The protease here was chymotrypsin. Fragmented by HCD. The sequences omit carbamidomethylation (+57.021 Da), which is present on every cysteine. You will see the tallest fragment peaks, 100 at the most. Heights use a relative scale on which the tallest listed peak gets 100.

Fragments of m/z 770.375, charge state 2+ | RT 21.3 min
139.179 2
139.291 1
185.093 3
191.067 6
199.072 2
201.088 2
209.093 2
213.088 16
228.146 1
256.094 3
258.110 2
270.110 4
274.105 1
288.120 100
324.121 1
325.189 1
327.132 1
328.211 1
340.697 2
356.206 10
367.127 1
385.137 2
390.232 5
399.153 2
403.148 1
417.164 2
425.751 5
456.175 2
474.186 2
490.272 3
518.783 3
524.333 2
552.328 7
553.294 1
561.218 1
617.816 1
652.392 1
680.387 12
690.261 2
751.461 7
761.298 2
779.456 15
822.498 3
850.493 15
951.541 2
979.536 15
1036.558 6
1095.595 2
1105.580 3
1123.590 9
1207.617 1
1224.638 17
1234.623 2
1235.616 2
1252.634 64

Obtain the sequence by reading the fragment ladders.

A neutral mass of 1538.735 Da follows from the precursor at m/z 770.375 with charge 2+.

Start at 19.018 (water plus a proton) and follow the y series from the C-terminus:
y2 191.067: +172.049 = tentatively D + G, order unknown
y3 288.120: +97.053 = P
y4 417.164: +129.044 = E
y6 561.218: +144.054 = tentatively G + S, order unknown
y7 690.261: +129.043 = E
y8 761.298: +71.037 = A
The gap from the last y ion to the whole peptide (MH+) is 778.44, which corresponds to a gap of unknown composition

b series from the N-terminal end, starting value H+ (1.007):
b2 228.146: +227.139 = tentatively A + R, or L/I + N, or Q + V, order unknown
b3 356.206: +128.060 = Q
b5 552.328: +196.122 = tentatively P + V, order unknown
b6 680.387: +128.059 = Q
b7 779.456: +99.069 = V
b8 850.493: +71.037 = A
b9 979.536: +129.043 = E
b10 1036.558: +57.022 = G
b11 1123.590: +87.032 = S
b12 1252.634: +129.044 = E
MH+ less water exceeds the last b ion by 269.10, corresponding to a gap of unknown composition

Combined: (227.139 Da)Q(196.122 Da)QVAEGSEP(172.049 Da). These steps give only the mass of each gap.

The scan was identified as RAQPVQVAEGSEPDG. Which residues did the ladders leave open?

Gap 227.139 -> RA (227.138)
Gap 196.122 -> PV (196.121)
Gap 172.049 -> DG (172.048)
Whole peptide: calculated 1538.732 Da, measured 1538.735.

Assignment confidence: high
Fragment assignments:
| m/z | ion |
|---|---|
| 288.120 | y3+ |
| 1252.634 | b12+ |
| 1224.638 | a12+ |
| 213.088 | internal PD |
| 979.536 | b9+ |
| 779.456 | b7+ |
| 850.493 | b8+ |
| 680.387 | b6+ |
| 356.206 | b3+ |
| 1123.590 | b11+ |
| 751.461 | a7+ |
| 552.328 | b5+ |
| 191.067 | y2+ |
| 1036.558 | b10+ |
| 390.232 | b7++ |
| 425.751 | b8++ |
| 270.110 | y3-H2O+ |
| 185.093 | internal PD-CO |
| 1105.580 | b11-H2O+ |
| 822.498 | a8+ |
| 256.094 | internal EGS-H2O |
| 490.272 | b9++ |
| 518.783 | b10++ |
| 951.541 | a9+ |
| 1095.595 | a11+ |
| 1235.616 | b12-NH3+ |
| 1234.623 | b12-H2O+ |
| 417.164 | y4+ |
| 399.153 | y4-H2O+ |
| 761.298 | y8+ |
| 690.261 | y7+ |
| 524.333 | a5+ |
| 201.088 | internal AE |
| 258.110 | internal AEG |
| 617.816 | b12-H2O++ |
| 561.218 | y6+ |
| 328.211 | a3+ |
| 403.148 | internal EGSE |
| 228.146 | b2+ |
| 652.392 | a6+ |
| 274.105 | internal EGS |
| 553.294 | b11-H2O++ |
| 325.189 | internal QPV |